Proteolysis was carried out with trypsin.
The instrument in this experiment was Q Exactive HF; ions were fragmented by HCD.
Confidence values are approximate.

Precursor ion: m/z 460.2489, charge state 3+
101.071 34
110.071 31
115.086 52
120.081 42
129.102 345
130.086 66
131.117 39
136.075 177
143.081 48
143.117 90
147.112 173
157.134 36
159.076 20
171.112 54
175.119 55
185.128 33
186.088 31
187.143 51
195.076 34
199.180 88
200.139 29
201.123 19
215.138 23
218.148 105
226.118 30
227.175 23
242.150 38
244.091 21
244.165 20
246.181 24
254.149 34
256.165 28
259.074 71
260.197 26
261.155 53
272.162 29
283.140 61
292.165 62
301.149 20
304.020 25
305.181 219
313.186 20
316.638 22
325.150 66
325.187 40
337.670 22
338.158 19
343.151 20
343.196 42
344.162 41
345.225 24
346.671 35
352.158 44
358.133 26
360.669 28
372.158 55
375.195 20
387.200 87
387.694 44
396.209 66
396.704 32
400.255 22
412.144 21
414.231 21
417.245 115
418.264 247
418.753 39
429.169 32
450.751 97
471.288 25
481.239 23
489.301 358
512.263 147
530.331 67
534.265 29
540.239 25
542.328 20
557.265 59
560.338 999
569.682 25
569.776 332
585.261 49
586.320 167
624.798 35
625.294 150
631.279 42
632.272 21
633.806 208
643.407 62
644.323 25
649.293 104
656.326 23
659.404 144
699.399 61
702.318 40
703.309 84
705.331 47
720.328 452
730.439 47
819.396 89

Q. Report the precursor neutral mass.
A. The neutral mass is 1377.725 Da, from (m/z − 1.00728) × 3.

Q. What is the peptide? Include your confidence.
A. {"YKGQGDAVAALSAK": 0.99}

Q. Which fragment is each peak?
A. 560.338 = y_6, 720.328 = b_7, 489.301 = y_5, 129.102 = y_1-H2O, 418.264 = y_4, 305.181 = y_3, 136.075 = imm(Y), 147.112 = y_1, 659.404 = y_7, 218.148 = y_2, 649.293 = b_6, 143.117 = int AV-CO, 819.396 = b_8, 703.309 = b_7-NH3, 130.086 = y_1-NH3, 325.150 = b_6^2+, 292.165 = b_2, 171.112 = int AV, 115.086 = int AA-CO, 143.081 = int AA, 730.439 = y_8, 352.158 = b_7-NH3^2+, 631.279 = b_6-H2O, 343.196 = int AALS, 702.318 = b_7-H2O, 242.150 = int AVA, 157.134 = int AL-CO, 101.071 = imm(Q), 185.128 = int AL, 186.088 = int GQ, 534.265 = b_5, 200.139 = y_2-H2O, 272.162 = y_6-NH3^2+, 256.165 = int AAL, 360.669 = b_7^2+, 358.133 = int GQGD, 471.288 = y_5-H2O, 481.239 = b_10^2+, 316.638 = b_6-NH3^2+, 400.255 = y_4-H2O, 244.091 = int GDA, 414.231 = y_9-H2O^2+, 159.076 = int SA, 542.328 = y_6-H2O, 313.186 = int AVAA, 201.123 = y_2-NH3

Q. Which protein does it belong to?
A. Cytochrome c-551 (JAZ07_24535, A0A9E4U1U5, Candidatus Thiodiazotropha), residues 56 to 69.

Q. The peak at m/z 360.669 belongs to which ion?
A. m/z 360.669, ion b_7^2+, the first 7 residues (YKGQGDA), charge 2+.

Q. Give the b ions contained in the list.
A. b2, b5, b6, b7, b8 and b10.

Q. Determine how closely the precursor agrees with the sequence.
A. The m/z should be 460.2490 in theory, so the error is -0.3 ppm.